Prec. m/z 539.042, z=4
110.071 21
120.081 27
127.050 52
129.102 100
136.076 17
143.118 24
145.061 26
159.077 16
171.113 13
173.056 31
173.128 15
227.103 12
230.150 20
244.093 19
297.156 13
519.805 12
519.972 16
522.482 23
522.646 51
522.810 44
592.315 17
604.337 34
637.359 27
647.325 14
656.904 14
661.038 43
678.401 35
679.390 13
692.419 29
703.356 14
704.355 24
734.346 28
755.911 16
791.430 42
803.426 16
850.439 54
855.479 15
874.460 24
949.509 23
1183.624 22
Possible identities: {"GDAVTKAAKQPHVGDYRQLV": 0.99}
Modified residues: none; Elemental formula: C94H153N29O29; Intensity explained: 47%; Cleavages seen: 10 of 19; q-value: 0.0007; Protein: Proteasome activator complex subunit 1 (PSME1, Q06323); Organism: Homo sapiens; Residues the ladder does not order: G1-D2, A8-Q10, P11-H12, G14-D15, Y16-V20
Assigned peaks:
- 110.071: imm. H
- 136.076: imm. Y
- 143.118: int(AV-CO)
- 145.061: a2
- 171.113: int(AV)
- 173.056: b2
- 230.150: int(TK)
- 244.093: b3
- 592.315: y10++
- 604.337: y16+++
- 637.359: y17+++
- 661.038: y18+++
- 678.401: y5
- 755.911: y13++
- 791.430: y14++
- 850.439: y7
- 855.479: y15++
- 949.509: y8
- 1183.624: y10

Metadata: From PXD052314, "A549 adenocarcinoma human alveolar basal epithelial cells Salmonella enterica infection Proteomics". The study covers Escherichia coli and Homo sapiens. Experimental condition: strain: A549; material: cells. The peptides went into the measurement without being digested by a protease. Note that the data were acquired on Orbitrap Exploris 480 with HCD fragmentation.